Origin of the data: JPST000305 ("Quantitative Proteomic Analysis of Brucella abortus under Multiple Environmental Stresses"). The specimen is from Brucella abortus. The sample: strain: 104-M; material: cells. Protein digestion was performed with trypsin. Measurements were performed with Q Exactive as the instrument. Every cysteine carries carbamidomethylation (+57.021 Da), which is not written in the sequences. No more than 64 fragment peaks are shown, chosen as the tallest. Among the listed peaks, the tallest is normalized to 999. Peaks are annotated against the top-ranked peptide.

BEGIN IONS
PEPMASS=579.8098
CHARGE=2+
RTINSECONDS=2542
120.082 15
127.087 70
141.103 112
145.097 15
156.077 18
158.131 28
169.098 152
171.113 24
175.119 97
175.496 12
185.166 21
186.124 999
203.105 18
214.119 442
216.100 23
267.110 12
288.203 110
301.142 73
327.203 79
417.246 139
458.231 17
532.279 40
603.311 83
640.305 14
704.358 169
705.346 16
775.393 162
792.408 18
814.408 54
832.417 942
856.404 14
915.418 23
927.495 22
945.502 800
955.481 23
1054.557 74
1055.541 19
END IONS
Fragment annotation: 175.119 = y1 +R, 288.203 = y2 +L, 417.246 = y3 +E, 532.279 = y4 +D, 603.311 = y5 +A, 704.358 = y6 +T, 775.393 = y7 +A, 832.417 = y8 +G, 945.502 = y9 +I, 214.119 = b2 +NV, 327.203 = b3 +I, 814.408 = y8-H2O, 927.495 = y9-H2O, 186.124 = a2, 171.113 = int. IG
ID: NVIGATADELR
Match confidence: 99%
Modifications: none; Formula: C48H83N15O18; Mass error: +0.9 ppm; Explained intensity: 84%; Cleavages seen: 9 of 10; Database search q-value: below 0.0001; Protein's organism: Brucella abortus; Measured neutral mass: 1157.605 Da